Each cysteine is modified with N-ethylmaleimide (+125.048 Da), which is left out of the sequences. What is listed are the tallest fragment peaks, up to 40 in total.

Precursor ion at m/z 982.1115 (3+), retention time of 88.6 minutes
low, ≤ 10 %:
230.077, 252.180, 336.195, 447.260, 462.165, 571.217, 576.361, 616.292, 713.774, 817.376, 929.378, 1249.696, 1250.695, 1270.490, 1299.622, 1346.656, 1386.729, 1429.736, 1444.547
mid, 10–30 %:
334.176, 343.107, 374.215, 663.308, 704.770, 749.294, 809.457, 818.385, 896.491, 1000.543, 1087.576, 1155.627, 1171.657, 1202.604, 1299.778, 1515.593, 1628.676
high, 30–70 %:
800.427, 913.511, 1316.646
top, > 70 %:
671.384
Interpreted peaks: 671.38 -> y_6; 800.43 -> y_7; 1316.65 -> y_12; 913.51 -> y_8; 1000.54 -> y_9; 1087.58 -> y_10; 896.49 -> y_8-NH3; 1515.59 -> b_13; 1628.68 -> b_14; 1202.60 -> y_11; 374.22 -> y_3; 343.11 -> b_2; 749.29 -> b_13-H2O^2; 713.77 -> b_12-H2O^2; 571.22 -> b_4; 336.20 -> y_6^2; 929.38 -> b_16^2; 1299.62 -> y_12-NH3; 1444.55 -> b_12; 230.08 -> ND internal; 1270.49 -> b_10; 1429.74 -> y_13
Match: NCLDKPDDEDSSAINDSSIEPTVQAR (99%)
PTMs: only the fixed ones; Mass error: +2.9 ppm; Matched intensity: 73%; Backbone bonds with an ion: 13 of 25; Source protein: RE73736p (spoon, Q7KVW1); Protein positions: 52-77; Protein's organism: Drosophila melanogaster; Stretches of unproven order: N1-C2, L3-D4, K5-D10, P21-V23, Q24-R26

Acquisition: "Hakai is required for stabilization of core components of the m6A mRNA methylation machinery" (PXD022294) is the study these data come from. The sample originates from Drosophila melanogaster. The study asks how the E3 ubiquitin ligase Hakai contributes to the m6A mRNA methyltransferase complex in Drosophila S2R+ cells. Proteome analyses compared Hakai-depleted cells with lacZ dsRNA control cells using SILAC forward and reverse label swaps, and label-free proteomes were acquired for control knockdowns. The sample: strain: S2R+; material: cells; silac mix: Hakai knockdown (heavy) vs lacZ control knockdown (light), forward. Proteins were digested with trypsin. MS instrument: Q Exactive Plus | fragmentation: HCD.